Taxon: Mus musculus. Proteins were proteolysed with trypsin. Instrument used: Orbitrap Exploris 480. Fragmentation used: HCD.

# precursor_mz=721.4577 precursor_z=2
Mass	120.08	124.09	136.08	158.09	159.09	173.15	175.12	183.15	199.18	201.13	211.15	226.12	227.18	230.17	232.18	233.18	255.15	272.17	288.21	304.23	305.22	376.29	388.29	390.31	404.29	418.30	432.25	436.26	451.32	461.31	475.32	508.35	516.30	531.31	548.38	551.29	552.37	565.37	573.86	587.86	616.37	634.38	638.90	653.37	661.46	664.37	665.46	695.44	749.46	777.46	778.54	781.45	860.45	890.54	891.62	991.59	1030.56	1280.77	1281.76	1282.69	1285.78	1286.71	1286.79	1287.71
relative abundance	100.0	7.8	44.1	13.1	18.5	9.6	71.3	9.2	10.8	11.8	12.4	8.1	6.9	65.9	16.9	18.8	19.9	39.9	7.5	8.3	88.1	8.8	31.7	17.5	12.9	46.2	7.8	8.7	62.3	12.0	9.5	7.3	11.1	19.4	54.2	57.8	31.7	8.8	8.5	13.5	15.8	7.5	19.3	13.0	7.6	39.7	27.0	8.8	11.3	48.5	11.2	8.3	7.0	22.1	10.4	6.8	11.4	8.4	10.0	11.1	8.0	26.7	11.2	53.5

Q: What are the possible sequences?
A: (+304.21)-MDLLLTK(+304.21)
Chance of being right: 99%

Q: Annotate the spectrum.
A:
- tag ion, 305.22
- b1, 436.26
- y1, 451.32
- b2, 551.29
- y2, 552.37
- b3, 664.37
- y3, 665.46
- a4, 749.46
- b4, 777.46
- y4, 778.54
- b5, 890.54
- y5, 891.62
- b6, 991.59

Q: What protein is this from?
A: SCY1-like protein 2 (Scyl2, Q8CFE4), residues 433 to 439.

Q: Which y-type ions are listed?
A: y1, y2, y3, y4 and y5.

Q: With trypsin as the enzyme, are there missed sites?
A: None.

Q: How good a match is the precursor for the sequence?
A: The expected m/z is 721.4508, making the error +9.5 ppm.